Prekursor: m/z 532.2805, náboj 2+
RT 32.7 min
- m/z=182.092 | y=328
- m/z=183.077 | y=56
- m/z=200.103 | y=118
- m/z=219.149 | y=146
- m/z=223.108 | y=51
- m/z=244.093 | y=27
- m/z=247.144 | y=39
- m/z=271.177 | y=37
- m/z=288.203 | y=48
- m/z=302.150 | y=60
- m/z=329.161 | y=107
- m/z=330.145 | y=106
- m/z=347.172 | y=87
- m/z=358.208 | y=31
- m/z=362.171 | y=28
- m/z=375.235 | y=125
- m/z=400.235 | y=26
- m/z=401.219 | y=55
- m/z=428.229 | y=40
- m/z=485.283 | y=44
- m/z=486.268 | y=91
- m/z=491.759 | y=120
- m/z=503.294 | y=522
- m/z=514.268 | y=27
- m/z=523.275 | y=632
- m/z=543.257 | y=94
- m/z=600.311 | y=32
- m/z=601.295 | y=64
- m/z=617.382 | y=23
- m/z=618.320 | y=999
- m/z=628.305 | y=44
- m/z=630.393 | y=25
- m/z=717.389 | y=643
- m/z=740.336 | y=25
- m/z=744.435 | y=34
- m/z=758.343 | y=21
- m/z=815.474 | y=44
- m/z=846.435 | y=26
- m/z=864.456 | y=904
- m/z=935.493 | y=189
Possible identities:
1) QAFVDQSLR 99%
Calculated monoisotopic mass: 1062.5458 Da | Error: +0.6 ppm | Intensity explained: 91% | Source protein: Threonine synthase (thrC, Q8KAW6) | Position in protein: 197-205
Ion assignments:
* 182.09 = b2-H2O
* 183.08 = b2-NH3
* 200.10 = b2
* 219.15 = internal FV-CO
* 244.09 = internal DQ
* 247.14 = internal FV
* 271.18 = y2-NH3
* 288.20 = y2
* 329.16 = b3-H2O
* 330.15 = b3-NH3
* 347.17 = b3
* 358.21 = y3-NH3
* 362.17 = internal FVD
* 375.24 = y3
* 428.23 = b4-H2O
* 485.28 = y4-H2O
* 486.27 = y4-NH3
* 503.29 = y4
* 523.28 = p-H2O++
* 543.26 = b5-H2O
* 600.31 = y5-H2O
* 601.30 = y5-NH3
* 618.32 = y5
* 717.39 = y6
* 758.34 = b7-H2O
* 864.46 = y7
* 935.49 = y8

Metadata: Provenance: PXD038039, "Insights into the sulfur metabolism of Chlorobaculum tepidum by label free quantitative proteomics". Sample source (organism): Chlorobaculum tepidum TLS. Recorded for this sample: material: extracellular sulfur globules; time: 20 hours post incubation. Proteins were cut into peptides with trypsin. Precursor fragmentation: HCD.